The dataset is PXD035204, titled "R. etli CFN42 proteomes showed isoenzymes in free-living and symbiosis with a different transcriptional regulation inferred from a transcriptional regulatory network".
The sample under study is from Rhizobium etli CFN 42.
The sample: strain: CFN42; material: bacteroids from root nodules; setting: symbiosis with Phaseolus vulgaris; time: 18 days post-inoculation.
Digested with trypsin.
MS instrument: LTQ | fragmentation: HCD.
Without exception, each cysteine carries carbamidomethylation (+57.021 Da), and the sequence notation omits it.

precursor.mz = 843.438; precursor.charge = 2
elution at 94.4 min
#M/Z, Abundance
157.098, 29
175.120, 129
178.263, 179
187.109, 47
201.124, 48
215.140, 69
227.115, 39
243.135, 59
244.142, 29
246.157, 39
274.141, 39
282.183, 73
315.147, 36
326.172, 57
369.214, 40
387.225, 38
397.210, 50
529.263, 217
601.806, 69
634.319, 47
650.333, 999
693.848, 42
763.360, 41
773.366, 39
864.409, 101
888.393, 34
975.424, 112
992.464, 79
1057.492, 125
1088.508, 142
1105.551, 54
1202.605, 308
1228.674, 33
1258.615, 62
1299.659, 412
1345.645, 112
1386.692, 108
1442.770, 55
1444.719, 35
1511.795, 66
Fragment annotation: 175.120: y1, 634.319: y6, 763.360: y7, 864.409: y8, 992.464: y9, 1105.551: y10, 1202.605: y11, 601.806: y11²⁺, 1299.659: y12, 650.333: y12²⁺, 1386.692: y13, 693.848: y13²⁺, 201.124: b2, 387.225: b4, 282.183: b3-H2O, 369.214: b4-H2O, 187.109: internal SV, 274.141: internal SVS
Ranked matches:
* LSVSPPLQTESATAER, secure
Formula: C71H120N20O27; Explained intensity: 62%; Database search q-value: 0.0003; Protein match: Probable protein secretion protein, HlyD family (RHE_PD00332, Q8KKR3); Location: 138-153